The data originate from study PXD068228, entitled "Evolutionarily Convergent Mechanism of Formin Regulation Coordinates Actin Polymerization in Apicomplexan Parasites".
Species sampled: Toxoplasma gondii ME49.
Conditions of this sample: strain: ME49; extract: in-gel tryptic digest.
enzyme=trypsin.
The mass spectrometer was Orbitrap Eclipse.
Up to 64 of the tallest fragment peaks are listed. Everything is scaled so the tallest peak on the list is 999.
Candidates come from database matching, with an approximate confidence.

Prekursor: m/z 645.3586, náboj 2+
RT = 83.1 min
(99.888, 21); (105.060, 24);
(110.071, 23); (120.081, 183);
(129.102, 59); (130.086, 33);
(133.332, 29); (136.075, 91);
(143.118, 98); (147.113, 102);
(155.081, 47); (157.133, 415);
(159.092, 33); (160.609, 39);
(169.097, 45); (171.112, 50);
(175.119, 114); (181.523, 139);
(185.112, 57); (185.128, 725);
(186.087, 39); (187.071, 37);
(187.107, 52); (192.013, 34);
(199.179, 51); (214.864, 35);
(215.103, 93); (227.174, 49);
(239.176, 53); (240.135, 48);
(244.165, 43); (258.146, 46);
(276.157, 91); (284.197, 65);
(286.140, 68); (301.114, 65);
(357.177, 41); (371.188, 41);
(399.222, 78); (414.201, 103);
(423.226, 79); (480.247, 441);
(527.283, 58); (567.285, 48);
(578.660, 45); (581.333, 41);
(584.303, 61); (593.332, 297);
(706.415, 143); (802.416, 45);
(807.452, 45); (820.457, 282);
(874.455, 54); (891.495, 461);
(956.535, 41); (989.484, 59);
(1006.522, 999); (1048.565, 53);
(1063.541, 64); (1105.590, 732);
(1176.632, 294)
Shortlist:
* LAVDANLLGFEK [0.99]
PTMs: none; Chemical formula: C59H96N14O18; Calculated mass: 1288.7027 Da; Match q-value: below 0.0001; Protein match: AMP-binding enzyme domain-containing protein (TGME49_310080, A0A125YRV0); Location: 730-741; Measured neutral mass: 1288.703 Da; Order not shown by the fragments: none
Annotated peaks: 120.081 (immonium F), 129.102 (y1-H2O), 130.086 (y1-NH3), 143.118 (int. AV-CO), 147.113 (y1), 157.133 (a2), 171.112 (int. AV), 185.128 (b2), 186.087 (int. AN), 187.071 (int. DA), 187.107 (int. VD-CO), 199.179 (int. LL-CO), 215.103 (int. VD), 227.174 (int. LL), 258.146 (y2-H2O), 276.157 (y2), 284.197 (b3), 286.140 (int. AVD), 301.114 (int. DAN), 357.177 (int. AVDA), 399.222 (b4), 414.201 (int. DANL), 423.226 (y3), 480.247 (y4), 567.285 (b6-NH3), 584.303 (b6), 593.332 (y5), 706.415 (y6), 820.457 (y7), 891.495 (y8), 1006.522 (y9), 1105.590 (y10), 1176.632 (y11)